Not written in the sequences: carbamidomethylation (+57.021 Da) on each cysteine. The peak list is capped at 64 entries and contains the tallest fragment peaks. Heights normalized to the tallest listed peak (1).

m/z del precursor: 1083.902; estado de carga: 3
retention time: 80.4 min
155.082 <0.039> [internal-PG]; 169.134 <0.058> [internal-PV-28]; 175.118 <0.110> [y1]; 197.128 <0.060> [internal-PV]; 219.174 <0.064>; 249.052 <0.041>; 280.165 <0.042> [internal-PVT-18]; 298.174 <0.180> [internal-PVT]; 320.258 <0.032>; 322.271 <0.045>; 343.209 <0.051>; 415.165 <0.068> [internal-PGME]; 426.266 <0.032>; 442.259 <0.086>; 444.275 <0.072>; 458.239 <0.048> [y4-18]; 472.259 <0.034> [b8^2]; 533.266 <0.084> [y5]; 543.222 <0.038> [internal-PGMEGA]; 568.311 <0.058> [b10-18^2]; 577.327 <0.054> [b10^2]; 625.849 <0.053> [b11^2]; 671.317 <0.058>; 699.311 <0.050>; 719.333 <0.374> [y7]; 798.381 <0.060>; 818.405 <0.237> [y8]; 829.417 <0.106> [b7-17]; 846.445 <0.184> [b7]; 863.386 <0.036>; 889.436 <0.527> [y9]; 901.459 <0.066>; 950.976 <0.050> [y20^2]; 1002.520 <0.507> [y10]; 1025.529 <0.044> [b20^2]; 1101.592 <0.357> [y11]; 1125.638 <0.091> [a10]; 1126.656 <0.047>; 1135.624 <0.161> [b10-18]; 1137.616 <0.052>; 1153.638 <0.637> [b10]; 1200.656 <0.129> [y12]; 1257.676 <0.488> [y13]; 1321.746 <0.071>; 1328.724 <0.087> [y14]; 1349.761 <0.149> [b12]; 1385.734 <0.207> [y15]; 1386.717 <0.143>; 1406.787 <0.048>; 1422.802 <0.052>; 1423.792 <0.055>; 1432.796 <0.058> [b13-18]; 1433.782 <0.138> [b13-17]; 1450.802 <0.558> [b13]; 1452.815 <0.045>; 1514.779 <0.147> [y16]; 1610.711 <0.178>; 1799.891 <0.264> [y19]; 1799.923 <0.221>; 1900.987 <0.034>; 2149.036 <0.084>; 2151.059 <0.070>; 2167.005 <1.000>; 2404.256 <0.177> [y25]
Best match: QGLYDRLPPLPVTPGMEGAGVVIAVGEGVSDR [very high]
Calculated monoisotopic mass: 3248.6863 Da | Share of listed intensity explained: 70% | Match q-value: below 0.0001 | Measured neutral mass: 3248.684 Da

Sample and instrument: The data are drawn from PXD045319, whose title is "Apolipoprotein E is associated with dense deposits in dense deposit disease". Sample origin: Homo sapiens. Recorded for this sample: material: laser-microdissected glomeruli (FFPE kidney biopsy); clinical group: C3 glomerulonephritis. Protease used: trypsin.